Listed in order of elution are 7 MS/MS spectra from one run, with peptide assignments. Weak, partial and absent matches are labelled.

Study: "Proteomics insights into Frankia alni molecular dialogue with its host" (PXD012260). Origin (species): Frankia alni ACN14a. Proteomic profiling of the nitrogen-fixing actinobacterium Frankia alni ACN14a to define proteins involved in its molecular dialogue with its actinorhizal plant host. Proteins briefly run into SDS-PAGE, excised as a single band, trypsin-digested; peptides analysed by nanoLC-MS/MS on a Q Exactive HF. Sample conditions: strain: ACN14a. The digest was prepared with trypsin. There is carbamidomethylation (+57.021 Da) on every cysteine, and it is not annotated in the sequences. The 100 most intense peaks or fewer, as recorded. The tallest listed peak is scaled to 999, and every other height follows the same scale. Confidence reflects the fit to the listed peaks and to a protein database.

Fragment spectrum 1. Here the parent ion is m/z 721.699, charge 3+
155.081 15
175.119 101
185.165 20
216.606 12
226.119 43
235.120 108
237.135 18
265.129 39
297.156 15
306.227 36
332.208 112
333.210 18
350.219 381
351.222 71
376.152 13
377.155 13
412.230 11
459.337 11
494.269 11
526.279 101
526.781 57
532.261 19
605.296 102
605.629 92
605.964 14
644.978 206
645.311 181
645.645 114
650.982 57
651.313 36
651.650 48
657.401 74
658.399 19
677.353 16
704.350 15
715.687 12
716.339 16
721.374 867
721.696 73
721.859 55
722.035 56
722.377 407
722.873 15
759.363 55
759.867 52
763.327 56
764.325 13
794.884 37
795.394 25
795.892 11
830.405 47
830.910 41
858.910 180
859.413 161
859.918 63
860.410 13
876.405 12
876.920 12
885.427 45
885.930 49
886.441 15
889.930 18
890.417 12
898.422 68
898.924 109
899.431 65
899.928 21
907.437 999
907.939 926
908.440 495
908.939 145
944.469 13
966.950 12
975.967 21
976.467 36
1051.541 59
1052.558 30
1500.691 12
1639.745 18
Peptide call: LVHPGAASTYDATTTTTGSRR
Reliability: fairly high
Formula: C90H147N29O33
From protein: non-specific serine/threonine protein kinase (FRAAL6867, Q0RAQ0)
Measured neutral mass: 2162.075 Da
Order taken from the database: L1-V2, S8-D11, A12-R20
Annotated peaks: 155.081 -> internal PG, 175.119 -> y1, 185.165 -> a2, 226.119 -> internal PGA, 235.120 -> internal HP, 237.135 -> internal VH, 297.156 -> internal PGAA, 332.208 -> b3-18, 333.210 -> b3-18 isotope, 350.219 -> b3, 351.222 -> b3 isotope, 526.279 -> y10^2+, 526.781 -> y10^2+ isotope, 605.296 -> y18^3+, 605.629 -> y18^3+ isotope, 605.964 -> y18^3+ 2nd isotope, 650.982 -> y19^3+, 651.313 -> y19^3+ isotope, 651.650 -> y19^3+ 2nd isotope, 715.687 -> parent-18^3+, 721.696 -> parent^3+, 722.035 -> parent^3+ isotope, 759.363 -> y14^2+, 759.867 -> y14^2+ isotope, 794.884 -> y15^2+, 830.405 -> y16^2+, 830.910 -> y16^2+ isotope, 858.910 -> y17^2+, 859.413 -> y17^2+ isotope, 859.918 -> y17^2+ 2nd isotope, 898.924 -> y18-17^2+, 899.431 -> y18-17^2+ isotope, 899.928 -> y18-17^2+ 2nd isotope, 907.437 -> y18^2+, 907.939 -> y18^2+ isotope, 908.440 -> y18^2+ 2nd isotope, 908.939 -> y18^2+ 3rd isotope, 975.967 -> y19^2+, 976.467 -> y19^2+ isotope, 1051.541 -> y10, 1500.691 -> y14-17

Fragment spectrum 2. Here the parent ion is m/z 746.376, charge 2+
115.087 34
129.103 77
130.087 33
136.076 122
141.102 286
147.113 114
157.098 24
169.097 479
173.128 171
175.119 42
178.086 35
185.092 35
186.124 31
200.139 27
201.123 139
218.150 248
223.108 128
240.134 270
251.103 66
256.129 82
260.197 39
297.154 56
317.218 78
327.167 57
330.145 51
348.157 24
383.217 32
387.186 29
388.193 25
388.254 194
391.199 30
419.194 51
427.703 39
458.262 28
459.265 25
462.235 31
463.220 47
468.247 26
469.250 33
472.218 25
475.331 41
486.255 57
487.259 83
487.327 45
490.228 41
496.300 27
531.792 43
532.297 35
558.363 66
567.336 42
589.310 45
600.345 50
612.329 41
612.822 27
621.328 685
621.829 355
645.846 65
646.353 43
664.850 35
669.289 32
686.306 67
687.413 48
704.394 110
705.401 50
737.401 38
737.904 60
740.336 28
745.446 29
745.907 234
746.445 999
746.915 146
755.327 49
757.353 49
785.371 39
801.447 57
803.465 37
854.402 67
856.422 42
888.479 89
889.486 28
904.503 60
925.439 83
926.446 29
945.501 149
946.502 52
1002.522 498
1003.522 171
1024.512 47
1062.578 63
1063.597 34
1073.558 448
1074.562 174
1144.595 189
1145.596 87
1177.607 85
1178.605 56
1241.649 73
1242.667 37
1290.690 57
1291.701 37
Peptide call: YSPAAGGSNEAVAVAK
Reliability: high
Formula: C64H102N18O23
From protein: O-phosphoserine sulfhydrylase (cysM, Q0RQL8)
Measured neutral mass: 1490.737 Da
Order taken from the database: none
Annotated peaks: 129.103 -> y1-18, 130.087 -> y1-17, 136.076 -> Y immonium, 141.102 -> internal PA-28, 147.113 -> y1, 157.098 -> internal SP-28, 169.097 -> internal PA, 185.092 -> internal SP, 200.139 -> y2-18, 201.123 -> y2-17, 218.150 -> y2, 223.108 -> a2, 240.134 -> internal PAA, 251.103 -> b2, 256.129 -> internal SPA, 297.154 -> internal PAAG, 317.218 -> y3, 327.167 -> internal SPAA, 330.145 -> b3-18, 348.157 -> b3, 388.254 -> y4, 391.199 -> a4, 419.194 -> b4, 462.235 -> a5, 472.218 -> b5-18, 487.327 -> y5, 490.228 -> b5, 558.363 -> y6, 612.329 -> y14-18^2+, 612.822 -> y14-17^2+, 621.328 -> y14^2+, 621.829 -> y14^2+ isotope, 664.850 -> y15^2+, 687.413 -> y7, 801.447 -> y8, 888.479 -> y9, 889.486 -> y9 isotope, 945.501 -> y10, 946.502 -> y10 isotope, 1002.522 -> y11, 1003.522 -> y11 isotope, 1073.558 -> y12, 1074.562 -> y12 isotope, 1144.595 -> y13, 1145.596 -> y13 isotope, 1241.649 -> y14

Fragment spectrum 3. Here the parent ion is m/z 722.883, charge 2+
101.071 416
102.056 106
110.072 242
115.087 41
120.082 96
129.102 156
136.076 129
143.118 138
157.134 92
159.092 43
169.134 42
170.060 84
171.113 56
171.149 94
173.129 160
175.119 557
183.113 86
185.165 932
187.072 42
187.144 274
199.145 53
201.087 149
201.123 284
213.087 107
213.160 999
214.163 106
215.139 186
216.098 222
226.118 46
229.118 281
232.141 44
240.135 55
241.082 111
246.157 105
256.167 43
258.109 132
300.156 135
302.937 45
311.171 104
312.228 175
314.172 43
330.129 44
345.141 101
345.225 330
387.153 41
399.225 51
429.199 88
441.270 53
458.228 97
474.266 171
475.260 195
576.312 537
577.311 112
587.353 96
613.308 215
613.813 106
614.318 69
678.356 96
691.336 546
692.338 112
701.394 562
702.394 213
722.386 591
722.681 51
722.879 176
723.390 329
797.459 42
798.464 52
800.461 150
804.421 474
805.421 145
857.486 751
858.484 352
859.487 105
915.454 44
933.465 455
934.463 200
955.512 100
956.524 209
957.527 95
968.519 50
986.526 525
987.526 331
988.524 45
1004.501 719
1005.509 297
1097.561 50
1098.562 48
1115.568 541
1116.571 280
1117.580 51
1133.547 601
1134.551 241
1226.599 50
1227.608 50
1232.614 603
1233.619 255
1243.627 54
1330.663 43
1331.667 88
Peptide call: IVVEAELDTGATAR
Reliability: high
Formula: C61H105N17O23
From protein: Probable cell division protein WhiA (whiA, Q0RH03)
Measured neutral mass: 1443.751 Da
Order taken from the database: G10-T12
Annotated peaks: 102.056 -> E immonium, 171.149 -> internal VV-28, 175.119 -> y1, 185.165 -> a2, 199.145 -> internal VV, 201.087 -> internal EA, 213.160 -> b2, 214.163 -> b2 isotope, 229.118 -> internal VE, 246.157 -> y2, 300.156 -> internal VEA, 312.228 -> b3, 314.172 -> internal AEL, 330.129 -> internal EAE, 345.141 -> internal DTGA, 399.225 -> internal VVEA, 429.199 -> internal VEAE, 441.270 -> b4, 475.260 -> y5, 576.312 -> y6, 577.311 -> y6 isotope, 691.336 -> y7, 692.338 -> y7 isotope, 804.421 -> y8, 805.421 -> y8 isotope, 915.454 -> y9-18, 933.465 -> y9, 934.463 -> y9 isotope, 1004.501 -> y10, 1005.509 -> y10 isotope, 1133.547 -> y11, 1134.551 -> y11 isotope, 1232.614 -> y12, 1233.619 -> y12 isotope, 1331.667 -> y13
Probably mixed in: LSQEEGVNLEGIR (2+, m/z 722.38): 201.123 -> b2, 345.225 -> y3, 458.228 -> b4, 474.266 -> y4, 587.353 -> y5, 701.394 -> y6, 800.461 -> y7, 857.486 -> y8, 986.526 -> y9, 1115.568 -> y10, 1243.627 -> y11, 1330.663 -> y12

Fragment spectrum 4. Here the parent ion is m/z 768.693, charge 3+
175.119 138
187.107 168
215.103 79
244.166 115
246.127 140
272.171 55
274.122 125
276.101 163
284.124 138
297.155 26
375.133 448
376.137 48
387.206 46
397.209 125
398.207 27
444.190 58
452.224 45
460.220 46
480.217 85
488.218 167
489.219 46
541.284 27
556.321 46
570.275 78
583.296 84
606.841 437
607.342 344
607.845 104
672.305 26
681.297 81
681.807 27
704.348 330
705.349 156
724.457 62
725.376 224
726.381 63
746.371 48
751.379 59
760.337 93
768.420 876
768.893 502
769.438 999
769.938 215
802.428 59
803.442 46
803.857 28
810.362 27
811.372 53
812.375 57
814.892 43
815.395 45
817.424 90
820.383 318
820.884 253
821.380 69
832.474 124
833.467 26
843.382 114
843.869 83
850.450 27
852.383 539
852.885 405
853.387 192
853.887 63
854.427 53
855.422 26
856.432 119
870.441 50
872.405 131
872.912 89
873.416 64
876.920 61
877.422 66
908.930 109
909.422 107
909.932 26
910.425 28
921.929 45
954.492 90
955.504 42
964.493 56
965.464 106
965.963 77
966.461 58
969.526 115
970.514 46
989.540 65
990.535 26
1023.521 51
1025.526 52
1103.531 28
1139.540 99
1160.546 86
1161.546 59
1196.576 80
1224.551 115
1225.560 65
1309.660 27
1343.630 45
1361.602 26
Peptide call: DVCLIPSSAHGTNAASAAM[Oxidation]AGMR
Reliability: medium
Also possible: DVCLIPSSAHGTNAASAAMAGM[Oxidation]R [very low]
From protein: Glycine dehydrogenase (decarboxylating) (gcvP, Q0RBX3)
Measured neutral mass: 2303.057 Da
Annotated peaks (top candidate): 175.119 -> y1, 187.107 -> a2, 215.103 -> b2, 276.101 -> internal M[Oxidation]AG, 375.133 -> b3, 376.137 -> b3 isotope, 387.206 -> internal CLI, 460.220 -> a4, 480.217 -> internal PSSAH, 488.218 -> b4, 489.219 -> b4 isotope, 583.296 -> b5-18, 672.305 -> y14-18^2+, 681.297 -> y14^2+, 760.337 -> y16^2+, 803.857 -> y17^2+, 810.362 -> y8, 820.383 -> y18-64^2+, 820.884 -> y18-64^2+ isotope, 821.380 -> y18-64^2+ 2nd isotope, 843.382 -> y18-18^2+, 843.869 -> y18-17^2+, 852.383 -> y18^2+, 852.885 -> y18^2+ isotope, 853.387 -> y18^2+ 2nd isotope, 853.887 -> y18^2+ 3rd isotope, 872.405 -> b8, 873.416 -> b8 isotope, 876.920 -> y19-64^2+, 877.422 -> y19-64^2+ isotope, 908.930 -> y19^2+, 965.464 -> y20^2+, 965.963 -> y20^2+ isotope, 966.461 -> y20^2+ 2nd isotope, 1103.531 -> y12-64, 1160.546 -> y13-64, 1161.546 -> y13-64 isotope, 1224.551 -> y13, 1225.560 -> y13 isotope, 1361.602 -> y14

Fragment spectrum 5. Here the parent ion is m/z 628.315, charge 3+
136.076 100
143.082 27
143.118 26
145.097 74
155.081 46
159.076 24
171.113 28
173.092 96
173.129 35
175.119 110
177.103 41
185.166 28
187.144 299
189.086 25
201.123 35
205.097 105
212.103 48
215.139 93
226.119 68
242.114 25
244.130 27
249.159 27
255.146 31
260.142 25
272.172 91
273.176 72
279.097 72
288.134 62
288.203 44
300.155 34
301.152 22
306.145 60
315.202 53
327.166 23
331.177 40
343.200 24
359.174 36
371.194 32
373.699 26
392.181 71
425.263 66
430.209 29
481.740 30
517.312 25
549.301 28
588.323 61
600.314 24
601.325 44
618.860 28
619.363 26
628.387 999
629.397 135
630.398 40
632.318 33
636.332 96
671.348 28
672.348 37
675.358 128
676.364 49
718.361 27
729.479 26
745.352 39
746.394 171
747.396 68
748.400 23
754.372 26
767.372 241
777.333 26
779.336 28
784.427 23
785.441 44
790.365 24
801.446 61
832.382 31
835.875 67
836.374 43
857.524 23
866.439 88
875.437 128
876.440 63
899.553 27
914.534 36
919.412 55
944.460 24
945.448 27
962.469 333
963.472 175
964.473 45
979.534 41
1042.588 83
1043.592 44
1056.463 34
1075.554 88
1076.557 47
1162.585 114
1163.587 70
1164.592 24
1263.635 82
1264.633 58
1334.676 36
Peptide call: FGTAATATSLSEASYHLR
Reliability: high
Formula: C82H127N23O28
From protein: Type I-E CRISPR-associated protein Cse2/CasB (FRAAL0454, Q0RTG9)
Measured neutral mass: 1881.923 Da
Order taken from the database: F1-G2
Annotated peaks: 136.076 -> Y immonium, 143.082 -> internal AA, 145.097 -> internal TA-28, 155.081 -> internal TA-18, 159.076 -> internal GT, 173.092 -> internal TA, 173.129 -> internal SL-28, 175.119 -> y1, 177.103 -> a2, 189.086 -> internal TS, 201.123 -> internal SL, 205.097 -> b2, 226.119 -> internal TAA-18, 244.130 -> internal TAA, 288.134 -> b3-18, 288.203 -> y2, 301.152 -> internal GTAA, 306.145 -> b3, 359.174 -> b4-18, 373.699 -> y6^2+, 425.263 -> y3, 430.209 -> b5-18, 481.740 -> y8^2+, 588.323 -> y4, 632.318 -> y11^2+, 675.358 -> y5, 676.364 -> y5 isotope, 718.361 -> y13^2+, 746.394 -> y6, 747.396 -> y6 isotope, 748.400 -> y6 2nd isotope, 875.437 -> y7, 876.440 -> y7 isotope, 944.460 -> y8-18, 945.448 -> y8-17, 962.469 -> y8, 963.472 -> y8 isotope, 964.473 -> y8 2nd isotope, 1075.554 -> y9, 1076.557 -> y9 isotope, 1162.585 -> y10, 1163.587 -> y10 isotope, 1164.592 -> y10 2nd isotope, 1263.635 -> y11, 1264.633 -> y11 isotope, 1334.676 -> y12
Probably mixed in: TLGALSITGQPAK (2+, m/z 628.86): 215.139 -> b2, 315.202 -> y3, 343.200 -> b4, 801.446 -> y8, 914.534 -> y9, 1042.588 -> y11

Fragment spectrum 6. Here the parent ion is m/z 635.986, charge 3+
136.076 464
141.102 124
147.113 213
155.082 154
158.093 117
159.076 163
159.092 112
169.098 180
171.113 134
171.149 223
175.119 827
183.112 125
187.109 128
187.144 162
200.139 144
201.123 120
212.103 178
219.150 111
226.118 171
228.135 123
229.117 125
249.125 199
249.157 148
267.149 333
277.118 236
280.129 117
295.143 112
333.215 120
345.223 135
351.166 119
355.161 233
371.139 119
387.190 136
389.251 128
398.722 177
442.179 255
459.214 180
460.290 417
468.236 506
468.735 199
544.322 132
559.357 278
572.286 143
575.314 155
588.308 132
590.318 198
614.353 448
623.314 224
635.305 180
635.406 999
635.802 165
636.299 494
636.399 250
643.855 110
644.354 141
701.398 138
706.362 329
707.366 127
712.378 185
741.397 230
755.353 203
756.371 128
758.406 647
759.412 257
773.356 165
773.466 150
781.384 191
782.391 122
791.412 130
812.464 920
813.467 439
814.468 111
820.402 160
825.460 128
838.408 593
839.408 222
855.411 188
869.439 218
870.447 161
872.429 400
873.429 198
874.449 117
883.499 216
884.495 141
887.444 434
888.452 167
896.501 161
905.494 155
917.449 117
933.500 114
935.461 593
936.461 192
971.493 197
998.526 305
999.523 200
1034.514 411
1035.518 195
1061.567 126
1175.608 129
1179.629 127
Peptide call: YLVLHDMVPGGTGYLDR
Reliability: fairly high
Also possible: QVCALSNVFEGSPQELK [very low]
Formula: C86H132N22O25S
From protein: Helicase (FRAAL6330, Q0RC74)
Measured neutral mass: 1904.936 Da
Order taken from the database: Y1-D6, G11-T12, G13-D16
Annotated peaks (top candidate): 136.076 -> Y immonium, 158.093 -> y1-17, 175.119 -> y1, 212.103 -> internal PGG, 249.157 -> a2, 468.236 -> y9^2+, 468.735 -> y9^2+ isotope, 623.314 -> y5, 706.362 -> y6-18, 707.366 -> y6-18 isotope, 741.397 -> b6, 781.384 -> y7, 782.391 -> y7 isotope, 820.402 -> y8-18, 838.408 -> y8, 839.408 -> y8 isotope, 872.429 -> b7, 873.429 -> b7 isotope, 917.449 -> y9-18, 935.461 -> y9, 936.461 -> y9 isotope, 971.493 -> b8, 1034.514 -> y10, 1035.518 -> y10 isotope

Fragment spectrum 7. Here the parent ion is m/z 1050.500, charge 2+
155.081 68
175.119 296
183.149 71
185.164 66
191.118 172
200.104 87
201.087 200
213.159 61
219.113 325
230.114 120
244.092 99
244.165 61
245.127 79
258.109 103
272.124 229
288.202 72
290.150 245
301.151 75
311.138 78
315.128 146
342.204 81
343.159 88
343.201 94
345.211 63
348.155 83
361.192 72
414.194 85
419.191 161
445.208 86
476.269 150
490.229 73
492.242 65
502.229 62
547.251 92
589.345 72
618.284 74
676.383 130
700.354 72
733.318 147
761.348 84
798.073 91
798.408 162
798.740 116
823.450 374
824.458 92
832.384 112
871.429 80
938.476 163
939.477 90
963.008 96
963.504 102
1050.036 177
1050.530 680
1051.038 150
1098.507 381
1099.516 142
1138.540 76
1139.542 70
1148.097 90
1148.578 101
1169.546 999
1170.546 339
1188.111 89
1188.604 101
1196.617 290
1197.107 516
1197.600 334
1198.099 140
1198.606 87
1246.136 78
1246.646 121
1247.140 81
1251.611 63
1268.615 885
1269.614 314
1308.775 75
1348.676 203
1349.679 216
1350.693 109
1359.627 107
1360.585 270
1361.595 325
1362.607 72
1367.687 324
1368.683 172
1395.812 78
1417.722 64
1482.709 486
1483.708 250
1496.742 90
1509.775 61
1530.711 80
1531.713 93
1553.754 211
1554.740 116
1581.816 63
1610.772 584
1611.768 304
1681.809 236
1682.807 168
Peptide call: AFAEAGADVVACDFSLGMLR
Reliability: high
Formula: C91H142N24O29S2
From protein: Demethylmenaquinone methyltransferase (menG, Q0RRX2)
Measured neutral mass: 2098.985 Da
Order taken from the database: A1-F2, G17-M18
Annotated peaks: 175.119 -> y1, 191.118 -> a2, 200.104 -> internal AGA, 201.087 -> internal AE, 219.113 -> b2, 244.092 -> internal GAD, 258.109 -> internal EAG, 272.124 -> internal AEA, 288.202 -> y2, 290.150 -> b3, 315.128 -> internal AGAD, 343.159 -> internal GADV, 348.155 -> internal FAE, 419.191 -> b4, 476.269 -> y4, 490.229 -> b5, 547.251 -> b6, 589.345 -> y5, 618.284 -> b7, 676.383 -> y6, 733.318 -> b8, 823.450 -> y7, 824.458 -> y7 isotope, 832.384 -> b9, 938.476 -> y8, 939.477 -> y8 isotope, 1098.507 -> y9, 1099.516 -> y9 isotope, 1169.546 -> y10, 1170.546 -> y10 isotope, 1268.615 -> y11, 1269.614 -> y11 isotope, 1349.679 -> y12-18, 1350.693 -> y12-18 isotope, 1367.687 -> y12, 1368.683 -> y12 isotope, 1482.709 -> y13, 1483.708 -> y13 isotope, 1553.754 -> y14, 1610.772 -> y15, 1611.768 -> y15 isotope, 1681.809 -> y16, 1682.807 -> y16 isotope